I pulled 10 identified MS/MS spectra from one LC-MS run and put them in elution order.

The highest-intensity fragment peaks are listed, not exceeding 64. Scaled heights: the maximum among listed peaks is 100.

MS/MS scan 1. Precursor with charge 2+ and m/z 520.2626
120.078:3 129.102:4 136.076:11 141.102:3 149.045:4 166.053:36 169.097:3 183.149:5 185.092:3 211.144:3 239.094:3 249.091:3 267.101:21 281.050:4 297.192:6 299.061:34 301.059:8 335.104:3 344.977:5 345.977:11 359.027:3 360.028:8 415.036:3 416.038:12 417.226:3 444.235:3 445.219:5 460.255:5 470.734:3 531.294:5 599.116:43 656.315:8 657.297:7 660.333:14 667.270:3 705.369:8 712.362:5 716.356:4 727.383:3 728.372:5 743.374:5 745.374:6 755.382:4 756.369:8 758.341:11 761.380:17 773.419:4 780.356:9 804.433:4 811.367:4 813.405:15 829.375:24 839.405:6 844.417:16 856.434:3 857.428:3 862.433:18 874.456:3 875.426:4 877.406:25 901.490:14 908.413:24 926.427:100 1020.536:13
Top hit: IPAKYAETM[Oxidation]
Posterior probability: 99%
Also possible: -
Monoisotopic mass: 1038.5056 Da
Cleavages seen: 5 of 8
Protein: Histone-lysine N-methyltransferase, H3 lysine-79 specific (DOT1L, Q8TEK3)
Taxon: Homo sapiens
Neutral mass: 1038.511 Da
Assignments:
imm. Y: 136.076
y1: 166.053
a2: 183.149
b2: 211.144
y2-18: 249.091
y2: 267.101
internal PAK: 297.192
internal PAKY: 460.255
internal PAKYA: 531.294
internal PAKYAE: 660.333
y6: 758.341
b7: 773.419
y7-18: 811.367
y7: 829.375
y8-64: 862.433
y8-18: 908.413
y8: 926.427

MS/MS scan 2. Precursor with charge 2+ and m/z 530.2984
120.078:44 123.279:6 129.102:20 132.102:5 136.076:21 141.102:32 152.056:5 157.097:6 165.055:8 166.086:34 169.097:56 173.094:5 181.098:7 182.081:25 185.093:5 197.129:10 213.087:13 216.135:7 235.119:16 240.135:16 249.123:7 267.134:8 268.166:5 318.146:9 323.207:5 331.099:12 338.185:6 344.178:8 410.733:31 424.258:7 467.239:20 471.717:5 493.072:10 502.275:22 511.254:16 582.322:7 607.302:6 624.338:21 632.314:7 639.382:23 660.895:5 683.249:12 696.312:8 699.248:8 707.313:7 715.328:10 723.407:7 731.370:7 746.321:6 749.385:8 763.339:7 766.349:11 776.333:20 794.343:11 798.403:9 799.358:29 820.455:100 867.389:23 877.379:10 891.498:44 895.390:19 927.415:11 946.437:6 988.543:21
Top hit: APAPVINSKY
Posterior probability: 99%
Also possible: -
Monoisotopic mass: 1058.5760 Da
Cleavages seen: 7 of 9
Protein: Histone-lysine N-methyltransferase KMT5B (KMT5B, Q4FZB7)
Taxon: Homo sapiens
Neutral mass: 1058.582 Da
Assignments:
imm. Y: 136.076
a2: 141.102
b2: 169.097
y1: 182.081
internal PV: 197.129
internal SK: 216.135
b3: 240.135
internal APV: 268.166
y7^2+: 410.733
internal PVIN: 424.258
y4: 511.254
y5-17: 607.302
y5: 624.338
internal PVINSK: 639.382
y6: 723.407
y7: 820.455
y8: 891.498
y9: 988.543
Looks chimeric with: NFDRSSSTF/2 at m/z 530.74, with y1 166.086, y2 267.134, b6 707.313, b7 794.343, y7 799.358, b8 895.390

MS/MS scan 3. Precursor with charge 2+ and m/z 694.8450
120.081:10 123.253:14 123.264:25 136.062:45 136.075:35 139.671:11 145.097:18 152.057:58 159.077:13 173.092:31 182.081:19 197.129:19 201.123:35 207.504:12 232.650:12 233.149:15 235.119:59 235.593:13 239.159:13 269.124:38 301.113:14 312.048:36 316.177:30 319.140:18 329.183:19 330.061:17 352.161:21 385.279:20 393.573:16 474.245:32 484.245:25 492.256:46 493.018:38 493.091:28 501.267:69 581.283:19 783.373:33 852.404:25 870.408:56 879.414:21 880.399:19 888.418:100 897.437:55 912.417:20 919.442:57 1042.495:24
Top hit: HPVGTPPDSPGNTL
Posterior probability: 90%
Also possible: -
Monoisotopic mass: 1387.6732 Da
Cleavages seen: 5 of 13
Protein: Phosphatidylinositol 5-phosphate 4-kinase type-2 alpha (PIP4K2A, P48426)
Taxon: Homo sapiens
Neutral mass: 1387.675 Da
Assignments:
internal GT: 159.077
internal PV: 197.129
y2: 233.149
b2: 235.119
internal PGN: 269.124
b3-18: 316.177
y3-18: 329.183
b5-18: 474.245
y5-17: 484.245
b5: 492.256
y5: 501.267
b8-18: 783.373
b9-18: 870.408
y9-18: 879.414
y9-17: 880.399
b9: 888.418
y9: 897.437
b11: 1042.495

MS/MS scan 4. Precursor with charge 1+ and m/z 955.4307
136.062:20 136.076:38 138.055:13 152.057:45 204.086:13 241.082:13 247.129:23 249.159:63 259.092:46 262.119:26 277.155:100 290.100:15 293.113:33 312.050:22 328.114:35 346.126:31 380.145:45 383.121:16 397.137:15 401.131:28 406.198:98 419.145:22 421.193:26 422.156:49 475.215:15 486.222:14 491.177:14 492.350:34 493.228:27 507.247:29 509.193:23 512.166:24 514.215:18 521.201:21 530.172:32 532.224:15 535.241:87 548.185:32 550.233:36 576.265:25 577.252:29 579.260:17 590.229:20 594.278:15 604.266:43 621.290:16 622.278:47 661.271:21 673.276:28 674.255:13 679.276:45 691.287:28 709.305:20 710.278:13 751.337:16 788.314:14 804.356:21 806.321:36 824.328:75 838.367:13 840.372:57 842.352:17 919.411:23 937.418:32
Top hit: LYEESSDL
Posterior probability: 99%
Also possible: -
Monoisotopic mass: 954.4182 Da
Cleavages seen: 6 of 7
Protein: EP300-interacting inhibitor of differentiation 1 (EID1, Q9Y6B2)
Taxon: Homo sapiens
Neutral mass: 954.423 Da
Assignments:
imm. Y: 136.076
internal EE-18: 241.082
y2: 247.129
a2: 249.159
internal EE: 259.092
b2: 277.155
internal SSD: 290.100
internal YE: 293.113
internal EES-18: 328.114
internal EES: 346.126
b3: 406.198
y4: 421.193
internal YEE: 422.156
a4: 507.247
y5-18: 532.224
b4: 535.241
y5: 550.233
a5: 594.278
b5-18: 604.266
b5: 622.278
y6-18: 661.271
y6: 679.276
b6-18: 691.287
b6: 709.305
b7-18: 806.321
b7: 824.328
prec-18: 937.418

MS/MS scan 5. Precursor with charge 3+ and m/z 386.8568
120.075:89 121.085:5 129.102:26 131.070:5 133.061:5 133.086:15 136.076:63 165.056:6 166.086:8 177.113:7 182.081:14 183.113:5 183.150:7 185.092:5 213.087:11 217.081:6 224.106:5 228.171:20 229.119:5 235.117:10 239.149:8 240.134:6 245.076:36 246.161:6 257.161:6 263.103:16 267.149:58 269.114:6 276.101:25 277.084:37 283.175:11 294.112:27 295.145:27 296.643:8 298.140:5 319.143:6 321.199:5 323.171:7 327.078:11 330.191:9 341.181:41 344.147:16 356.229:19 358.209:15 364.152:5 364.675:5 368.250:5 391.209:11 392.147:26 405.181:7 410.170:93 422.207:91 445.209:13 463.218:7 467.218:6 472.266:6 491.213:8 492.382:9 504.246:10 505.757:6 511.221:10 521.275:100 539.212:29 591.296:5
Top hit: FFDEVVKQM[Oxidation]
Posterior probability: 99%
Also possible: -
Monoisotopic mass: 1157.5427 Da
Cleavages seen: 6 of 8
Protein: Coenzyme Q-binding protein COQ10 homolog B, mitochondrial (COQ10B, Q9H8M1)
Taxon: Homo sapiens
Neutral mass: 1157.549 Da
Assignments:
internal DE-28: 217.081
internal VK: 228.171
internal EV: 229.119
internal DE: 245.076
internal KQ: 257.161
internal FD: 263.103
a2: 267.149
y2-18: 276.101
y2-17: 277.084
y2: 294.112
b2: 295.145
internal DEV: 344.147
internal VKQ: 356.229
y3-64: 358.209
internal FDE: 392.147
y3-17: 405.181
b3: 410.170
y3: 422.207
internal FDEV: 491.213
y4-17: 504.246
a4: 511.221
y4: 521.275
b4: 539.212

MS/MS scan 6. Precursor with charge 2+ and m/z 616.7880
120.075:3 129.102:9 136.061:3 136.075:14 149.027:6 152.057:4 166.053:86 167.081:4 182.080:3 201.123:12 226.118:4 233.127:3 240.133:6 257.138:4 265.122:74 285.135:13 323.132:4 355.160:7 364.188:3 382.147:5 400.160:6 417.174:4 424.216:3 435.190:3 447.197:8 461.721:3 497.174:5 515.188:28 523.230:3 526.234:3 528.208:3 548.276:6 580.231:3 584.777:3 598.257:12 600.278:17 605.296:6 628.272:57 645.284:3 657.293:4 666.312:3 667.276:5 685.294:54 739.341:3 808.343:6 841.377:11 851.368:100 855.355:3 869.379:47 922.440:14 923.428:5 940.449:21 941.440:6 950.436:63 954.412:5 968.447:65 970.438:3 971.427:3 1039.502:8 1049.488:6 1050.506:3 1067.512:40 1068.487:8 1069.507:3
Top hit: HFDDIGPSVVM[Oxidation]
Posterior probability: 99%
Also possible: -
Monoisotopic mass: 1231.5543 Da
Cleavages seen: 8 of 10
Protein: Cleavage and polyadenylation specificity factor subunit 3 (CPSF3, Q9UKF6)
Taxon: Homo sapiens
Neutral mass: 1231.561 Da
Assignments:
y1: 166.053
y2-64: 201.123
a2: 257.138
y2: 265.122
b2: 285.135
y3: 364.188
b3-18: 382.147
b3: 400.160
b8^2+: 435.190
b4-18: 497.174
b4: 515.188
y5: 548.276
a5: 600.278
y6: 605.296
b5: 628.272
b6: 685.294
b8-18: 851.368
b8: 869.379
a9: 940.449
b9-18: 950.436
b9: 968.447
b10: 1067.512

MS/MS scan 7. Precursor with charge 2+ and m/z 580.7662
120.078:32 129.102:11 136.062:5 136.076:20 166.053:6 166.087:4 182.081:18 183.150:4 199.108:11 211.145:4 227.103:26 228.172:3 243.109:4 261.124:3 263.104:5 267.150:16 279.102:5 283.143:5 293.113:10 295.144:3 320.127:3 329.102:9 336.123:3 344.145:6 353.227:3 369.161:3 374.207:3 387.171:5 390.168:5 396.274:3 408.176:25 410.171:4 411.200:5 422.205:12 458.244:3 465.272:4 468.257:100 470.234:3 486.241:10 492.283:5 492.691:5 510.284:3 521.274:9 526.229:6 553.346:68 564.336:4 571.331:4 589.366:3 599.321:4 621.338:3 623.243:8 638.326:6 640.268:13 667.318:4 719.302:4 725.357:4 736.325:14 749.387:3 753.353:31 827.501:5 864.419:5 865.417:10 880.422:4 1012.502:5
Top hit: DPANQNLPEY
Posterior probability: 90%
Also possible: -
Monoisotopic mass: 1159.5146 Da
Cleavages seen: 4 of 9
Protein: Peroxisome assembly protein 26 (PEX26, Q7Z412)
Taxon: Homo sapiens
Neutral mass: 1159.518 Da
Assignments:
imm. Y: 136.076
y1: 182.081
internal PAN: 283.143
y2-18: 293.113
y3-18: 390.168
y3: 408.176
internal PANQ: 411.200
internal NQNL: 470.234
b5: 526.229
b6-17: 623.243
internal PANQNL: 638.326
b6: 640.268
a7: 725.357
b7-17: 736.325
b7: 753.353

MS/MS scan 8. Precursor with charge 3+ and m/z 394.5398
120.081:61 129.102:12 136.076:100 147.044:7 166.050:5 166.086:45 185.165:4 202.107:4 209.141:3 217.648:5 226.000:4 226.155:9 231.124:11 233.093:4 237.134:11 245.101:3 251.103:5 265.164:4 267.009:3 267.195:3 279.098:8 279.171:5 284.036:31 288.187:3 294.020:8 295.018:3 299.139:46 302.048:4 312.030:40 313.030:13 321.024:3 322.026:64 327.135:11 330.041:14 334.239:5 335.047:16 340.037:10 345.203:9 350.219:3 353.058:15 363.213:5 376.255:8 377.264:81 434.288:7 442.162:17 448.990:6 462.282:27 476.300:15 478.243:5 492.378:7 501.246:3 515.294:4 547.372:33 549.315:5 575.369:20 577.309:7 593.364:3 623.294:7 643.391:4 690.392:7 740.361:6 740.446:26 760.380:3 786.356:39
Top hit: YYDPKHVIF
Posterior probability: 99%
Also possible: -
Monoisotopic mass: 1180.5917 Da
Cleavages seen: 6 of 8
Protein: ATP-binding cassette sub-family F member 3 (ABCF3, Q9NUQ8)
Taxon: Homo sapiens
Neutral mass: 1180.598 Da
Assignments:
imm. F: 120.081
imm. Y: 136.076
y1: 166.086
y2: 279.171
a2: 299.139
b2: 327.135
internal HVI: 350.219
internal PKH: 363.213
b3: 442.162
internal PKHV: 462.282
internal DPKH: 478.243
y4: 515.294
internal PKHVI: 575.369
y5: 643.391
y6: 740.446
b6-18: 786.356

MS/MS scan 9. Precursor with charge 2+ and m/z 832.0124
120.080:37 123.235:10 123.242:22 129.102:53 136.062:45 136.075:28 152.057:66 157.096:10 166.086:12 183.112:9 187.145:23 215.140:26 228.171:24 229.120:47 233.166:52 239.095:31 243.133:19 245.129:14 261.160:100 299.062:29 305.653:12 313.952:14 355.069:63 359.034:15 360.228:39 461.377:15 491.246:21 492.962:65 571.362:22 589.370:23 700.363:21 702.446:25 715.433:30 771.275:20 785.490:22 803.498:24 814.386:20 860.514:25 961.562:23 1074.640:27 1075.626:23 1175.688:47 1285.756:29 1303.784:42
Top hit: IFVKTLTGKTITLEV
Posterior probability: 99%
Also possible: -
Monoisotopic mass: 1661.9968 Da
Cleavages seen: 8 of 14
Neutral mass: 1662.010 Da
Assignments:
imm. F: 120.080
internal TL-28: 187.145
internal TL: 215.140
internal VK: 228.171
y2-18: 229.120
a2: 233.166
internal LE: 243.133
b2: 261.160
b3: 360.228
b5-18: 571.362
b5: 589.370
b6: 702.446
b7-18: 785.490
b7: 803.498
b8: 860.514
y9: 961.562
y10: 1074.640
y11: 1175.688
y12-18: 1285.756
b12: 1303.784

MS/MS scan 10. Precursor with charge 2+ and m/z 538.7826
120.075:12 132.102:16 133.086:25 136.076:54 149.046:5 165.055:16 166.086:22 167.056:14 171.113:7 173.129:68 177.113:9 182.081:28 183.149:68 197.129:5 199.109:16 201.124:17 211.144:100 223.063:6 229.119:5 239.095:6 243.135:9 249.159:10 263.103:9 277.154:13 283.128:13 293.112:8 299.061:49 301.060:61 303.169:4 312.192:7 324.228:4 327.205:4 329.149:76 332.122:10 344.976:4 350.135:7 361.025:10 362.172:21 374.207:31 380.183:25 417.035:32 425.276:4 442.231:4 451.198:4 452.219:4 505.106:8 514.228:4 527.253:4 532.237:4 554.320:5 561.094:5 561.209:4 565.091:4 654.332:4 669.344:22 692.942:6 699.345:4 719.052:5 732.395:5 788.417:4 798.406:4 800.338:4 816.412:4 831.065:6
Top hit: TPILEDFEL
Posterior probability: 90%
Also possible: -
Monoisotopic mass: 1075.5437 Da
Cleavages seen: 7 of 8
Protein: Treslin (TICRR, Q7Z2Z1)
Taxon: Homo sapiens
Neutral mass: 1075.551 Da
Assignments:
y1: 132.102
a2: 171.113
b2: 199.109
y2-18: 243.135
b3: 312.192
b4: 425.276
b5: 554.320
b6: 669.344
a7: 788.417
b7-18: 798.406
b7: 816.412

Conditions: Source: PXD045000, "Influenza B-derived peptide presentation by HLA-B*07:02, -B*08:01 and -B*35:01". Source species: Homo sapiens. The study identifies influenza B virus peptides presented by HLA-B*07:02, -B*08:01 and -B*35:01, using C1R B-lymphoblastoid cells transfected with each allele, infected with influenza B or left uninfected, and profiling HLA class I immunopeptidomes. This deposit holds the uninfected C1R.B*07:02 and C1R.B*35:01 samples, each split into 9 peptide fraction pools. There was no protease digestion in this experiment. Which instrument? Q Exactive.